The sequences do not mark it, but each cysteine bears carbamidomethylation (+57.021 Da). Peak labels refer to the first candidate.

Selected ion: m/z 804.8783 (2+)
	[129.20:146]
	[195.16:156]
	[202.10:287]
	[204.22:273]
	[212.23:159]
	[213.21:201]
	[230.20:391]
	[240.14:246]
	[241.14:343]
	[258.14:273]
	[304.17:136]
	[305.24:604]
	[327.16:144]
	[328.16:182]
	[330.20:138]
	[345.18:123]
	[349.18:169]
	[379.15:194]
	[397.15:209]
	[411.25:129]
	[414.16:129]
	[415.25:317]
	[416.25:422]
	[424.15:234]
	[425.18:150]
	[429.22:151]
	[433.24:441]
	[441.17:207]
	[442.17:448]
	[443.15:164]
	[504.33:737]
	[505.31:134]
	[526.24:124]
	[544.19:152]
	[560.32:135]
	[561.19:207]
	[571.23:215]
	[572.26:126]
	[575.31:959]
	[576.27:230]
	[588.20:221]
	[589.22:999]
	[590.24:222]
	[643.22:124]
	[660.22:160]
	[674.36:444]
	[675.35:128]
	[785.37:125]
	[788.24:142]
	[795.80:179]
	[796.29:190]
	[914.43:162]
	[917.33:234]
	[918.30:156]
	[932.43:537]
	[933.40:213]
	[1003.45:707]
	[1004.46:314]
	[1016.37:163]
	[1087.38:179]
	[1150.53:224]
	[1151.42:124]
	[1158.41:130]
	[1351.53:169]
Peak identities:
- b5-NH3, 589.22
- y6, 575.31
- y5, 504.33
- y10, 1003.45
- y3, 305.24
- y9, 932.43
- b4-NH3, 442.17
- y7, 674.36
- y4, 433.24
- y4-NH3, 416.25
- a2, 230.20
- b2-NH3, 241.14
- y4-H2O, 415.25
- y10 isotope, 1004.46
- y2, 204.22
- b2, 258.14
- b2-H2O, 240.14
- b8-H2O, 917.33
- y6 isotope, 576.27
- y11, 1150.53
- b5-NH3 isotope, 590.24
- b5-H2O, 588.20
- y9 isotope, 933.40
- b4-H2O, 441.17
- b3-NH3, 328.16
- precursor-H2O++, 795.80
- b10-H2O, 1087.38
- y13, 1351.53
- b4-NH3 isotope, 443.15
- b9-H2O, 1016.37
- y9-H2O, 914.43
- b6-NH3, 660.22
- y1-H2O, 129.20
- b3-H2O, 327.16
- b7-H2O, 788.24
- y5 isotope, 505.31
- b11-H2O, 1158.41
- y7 isotope, 675.35
- y8-H2O, 785.37
- y11 isotope, 1151.42
- b3, 345.18
Rank 1: QESNFAEEVAAQTGK (0.99)
Modified residues: none
Elemental formula: C67H105N19O27
Theoretical neutral mass: 1607.7427 Da
Intensity explained: 76%
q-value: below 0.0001
Species: Trichodesmium erythraeum
Residues the ladder does not order: Q1-E2, G14-K15

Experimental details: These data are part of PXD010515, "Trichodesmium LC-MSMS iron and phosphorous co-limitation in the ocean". The sample comes from Trichodesmium erythraeum IMS101. Conditions of this sample: strain: IMS101. The digestion used trypsin. Instrument | Orbitrap Fusion. Low-resolution MS/MS; allow 0.5 m/z on fragment masses.